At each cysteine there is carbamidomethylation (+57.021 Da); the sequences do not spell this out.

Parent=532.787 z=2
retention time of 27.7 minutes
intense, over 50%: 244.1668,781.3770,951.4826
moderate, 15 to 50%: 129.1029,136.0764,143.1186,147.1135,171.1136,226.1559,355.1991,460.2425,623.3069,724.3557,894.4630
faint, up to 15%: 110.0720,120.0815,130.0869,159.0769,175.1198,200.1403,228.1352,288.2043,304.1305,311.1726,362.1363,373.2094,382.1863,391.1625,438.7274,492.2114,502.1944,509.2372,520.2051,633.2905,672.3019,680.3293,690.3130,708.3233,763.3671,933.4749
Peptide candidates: {"IGLGTYSEPK": "99%"}
Modifications: none | Chemical formula: C48H77N11O16 | Theoretical neutral mass: 1063.5550 Da | Share of listed intensity explained: 84% | Backbone bonds with an ion: 9 of 9 | Source protein: Aldo-keto reductase family 1 member D1 (AKR1D1, P51857) | Measured neutral mass: 1063.559 Da | Residues whose order the peaks leave open: none
Peak assignments:
129.1029,y1-H2O
130.0869,y1-NH3
136.0764,Imm-Y
143.1186,a2
147.1135,y1
159.0769,int(GT)
171.1136,b2
226.1559,y2-H2O
228.1352,int(GLG)
244.1668,y2
355.1991,y3-H2O
373.2094,y3
382.1863,y7-H2O^2
438.7274,y8-H2O^2
460.2425,y4
623.3069,y5
724.3557,y6
763.3671,y7-H2O
781.3770,y7
894.4630,y8
933.4749,y9-H2O
951.4826,y9

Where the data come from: Taxon: Homo sapiens. Conditions of this sample: clinical group: histologically normal; time: adult; material: liver; extract: basic reversed-phase peptide fractionation; method: basic reversed-phase fractionation, LTQ Orbitrap Velos; fraction: 05. The spectra were recorded with HCD fragmentation.